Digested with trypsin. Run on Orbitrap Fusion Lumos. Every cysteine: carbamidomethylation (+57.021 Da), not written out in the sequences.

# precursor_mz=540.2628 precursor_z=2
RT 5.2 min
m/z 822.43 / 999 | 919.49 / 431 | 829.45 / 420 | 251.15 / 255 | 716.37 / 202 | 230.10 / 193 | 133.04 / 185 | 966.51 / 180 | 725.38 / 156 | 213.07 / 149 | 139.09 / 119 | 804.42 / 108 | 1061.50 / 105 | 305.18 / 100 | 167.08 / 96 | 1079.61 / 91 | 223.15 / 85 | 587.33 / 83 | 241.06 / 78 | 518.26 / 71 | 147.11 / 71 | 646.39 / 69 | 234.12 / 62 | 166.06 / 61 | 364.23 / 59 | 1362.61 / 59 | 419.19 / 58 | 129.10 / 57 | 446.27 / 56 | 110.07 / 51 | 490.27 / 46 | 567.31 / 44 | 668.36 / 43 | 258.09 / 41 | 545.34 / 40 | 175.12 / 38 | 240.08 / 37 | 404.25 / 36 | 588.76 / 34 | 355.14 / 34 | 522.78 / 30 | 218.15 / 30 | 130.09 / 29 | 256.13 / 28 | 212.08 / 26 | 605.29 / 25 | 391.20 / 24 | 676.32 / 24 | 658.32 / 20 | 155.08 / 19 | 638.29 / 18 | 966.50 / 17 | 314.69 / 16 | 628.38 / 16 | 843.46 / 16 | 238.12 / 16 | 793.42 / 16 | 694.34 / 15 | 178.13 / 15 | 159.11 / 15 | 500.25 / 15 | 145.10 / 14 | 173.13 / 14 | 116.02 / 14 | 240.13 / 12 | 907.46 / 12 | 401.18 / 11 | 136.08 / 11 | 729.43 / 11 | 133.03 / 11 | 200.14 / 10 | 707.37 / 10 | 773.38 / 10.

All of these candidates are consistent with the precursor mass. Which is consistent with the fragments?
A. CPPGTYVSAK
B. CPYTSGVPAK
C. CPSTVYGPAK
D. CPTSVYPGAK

A, sequence CPPGTYVSAK.

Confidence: 99%
Ion assignments: 129.10 = y1-H2O, 130.09 = y1-NH3, 133.04 = a1, 136.08 = imm Y, 147.11 = y1, 155.08 = int PG, 200.14 = y2-H2O, 218.15 = y2, 230.10 = a2, 238.12 = int PGT-H2O, 240.08 = b2-H2O, 256.13 = int PGT, 258.09 = b2, 305.18 = y3, 355.14 = b3, 404.25 = y4, 419.19 = int PGTY, 518.26 = int PGTYV, 567.31 = y5, 605.29 = int PGTYVS, 668.36 = y6, 707.37 = y7-H2O, 725.38 = y7, 804.42 = y8-H2O, 822.43 = y8, 919.49 = y9